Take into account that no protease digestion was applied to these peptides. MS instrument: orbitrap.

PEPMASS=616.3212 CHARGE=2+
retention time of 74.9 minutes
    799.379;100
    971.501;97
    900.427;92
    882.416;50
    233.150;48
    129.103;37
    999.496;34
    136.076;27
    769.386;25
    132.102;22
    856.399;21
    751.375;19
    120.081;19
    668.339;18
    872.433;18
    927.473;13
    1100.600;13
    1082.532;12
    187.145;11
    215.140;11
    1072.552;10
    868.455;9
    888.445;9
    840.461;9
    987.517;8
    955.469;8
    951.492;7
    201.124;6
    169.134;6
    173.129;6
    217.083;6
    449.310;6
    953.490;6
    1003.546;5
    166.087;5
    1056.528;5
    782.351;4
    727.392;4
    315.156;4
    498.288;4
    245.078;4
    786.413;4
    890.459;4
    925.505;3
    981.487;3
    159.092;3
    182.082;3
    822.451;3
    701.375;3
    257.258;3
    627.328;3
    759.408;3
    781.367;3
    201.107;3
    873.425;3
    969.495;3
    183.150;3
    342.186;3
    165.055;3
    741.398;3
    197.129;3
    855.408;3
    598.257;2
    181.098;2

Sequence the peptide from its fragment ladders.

The neutral mass calculated from the precursor m/z 616.3212 and charge 2+ is 1230.628 Da.

Stepping through the y ions from the C-terminus, beginning from water plus a proton (19.018):
y1 132.102: +113.084 = L/I
y2 233.150: +101.048 = T
y? 890.459: +657.309 = an unread stretch
y? 1003.546: +113.087 = L/I
y? 1100.600: +97.054 = P
From the last y ion to the whole peptide (MH+): 131.04 = M

The b-ion series, read from the N-terminus, with a start of 1.007 (one proton):
b? 342.186: +341.179 = an unread stretch
b? 498.288: +156.102 = R
b? 627.328: +129.040 = E
b? 799.379: +172.051 = a gap (could be D + G, in either order)
b? 900.427: +101.048 = T
b? 999.496: +99.069 = V
How far from the last b ion to MH+ minus water? 214.13 = a gap (could be L/I + T, in either order)

These steps get as far as MPLRE(172.051 Da)TVTL, leaving the gaps open. Mass does not tell L from I, so L stands for either.

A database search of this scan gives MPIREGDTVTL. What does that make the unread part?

172.051 Da is GD, whose residues add up to 172.048.
Total: 1230.628 Da calculated, 1230.628 Da from the precursor.

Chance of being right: 99%
Ion assignments: b(7) = 799.379, a(9) = 971.501, b(8) = 900.427, b(8)-H2O = 882.416, y(2) = 233.150, b(9) = 999.496, y(1) = 132.102, int(PIREGD) = 668.339, a(8) = 872.433, y(10) = 1100.600, b(10)-H2O = 1082.532, y(2)-H2O = 215.140, int(TV) = 201.124, int(TV-CO) = 173.129, int(DT) = 217.083, y(9) = 1003.546, b(7)-NH3 = 782.351, b(4) = 498.288, y(8) = 890.459, b(9)-H2O = 981.487, b(5) = 627.328, b(7)-H2O = 781.367, a(2) = 201.107, b(3) = 342.186